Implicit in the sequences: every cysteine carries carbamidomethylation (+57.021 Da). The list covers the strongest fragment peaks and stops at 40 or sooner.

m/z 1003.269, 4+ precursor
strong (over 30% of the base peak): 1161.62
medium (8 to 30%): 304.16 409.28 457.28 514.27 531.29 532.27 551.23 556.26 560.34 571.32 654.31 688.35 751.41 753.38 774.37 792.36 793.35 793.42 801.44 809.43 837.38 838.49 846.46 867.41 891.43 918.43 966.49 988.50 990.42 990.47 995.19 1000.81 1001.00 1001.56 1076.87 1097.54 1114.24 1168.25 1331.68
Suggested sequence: VPVLTPTQVGDAALSILHSMVSAHSDLDDAGEIVTPTPR
Estimated probability: 60%
Ions assigned:
409.28 → b4+
571.32 → y5+
990.47 → y19++
1114.24 → b33+++
1161.62 → b12-NH3+

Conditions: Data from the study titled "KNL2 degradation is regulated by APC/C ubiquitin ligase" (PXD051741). The sample originates from Arabidopsis thaliana. The sample: extract: IgG bead affinity purification, in-gel tryptic digest. The protease here was trypsin. The mass spectrometer used for acquisition was maXis.